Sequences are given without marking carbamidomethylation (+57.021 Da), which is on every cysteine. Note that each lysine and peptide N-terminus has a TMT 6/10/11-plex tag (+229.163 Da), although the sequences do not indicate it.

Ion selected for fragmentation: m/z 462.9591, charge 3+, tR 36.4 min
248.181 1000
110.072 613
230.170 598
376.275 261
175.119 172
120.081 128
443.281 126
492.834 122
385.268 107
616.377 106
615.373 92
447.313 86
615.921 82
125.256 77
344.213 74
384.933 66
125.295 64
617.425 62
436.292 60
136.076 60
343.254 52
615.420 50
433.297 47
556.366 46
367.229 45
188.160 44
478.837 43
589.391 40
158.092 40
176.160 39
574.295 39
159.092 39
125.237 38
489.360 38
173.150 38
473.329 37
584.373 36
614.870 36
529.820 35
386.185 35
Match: VNIAKPMR
Assignment confidence: 90%
Close rivals: none
Modifications: only the fixed ones | Formula: C56[13C]8H113N15[15N]2O14S | Theoretical neutral mass: 1385.8583 Da | Precursor error: -2.0 ppm | Explained intensity: 25% | Protein match: Peptidyl-prolyl cis-trans isomerase E (ppie, A0A8C5AUA9) | Protein positions: 111-118 | Species: Gadus morhua | Residues whose order the peaks leave open: A4-K5, P6-M7
Peak identities:
230.170: cleaved tag
175.119: y1
443.281: b2
492.834: b5(2+)
556.366: b3
158.092: y1-17
529.820: y7(2+)
386.185: y3-17

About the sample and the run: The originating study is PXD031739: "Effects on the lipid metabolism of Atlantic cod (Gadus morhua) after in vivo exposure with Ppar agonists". The sample material stems from Gadus morhua. The sample: material: liver. enzyme=trypsin. MS2 spectra: HCD, acquired on Q Exactive.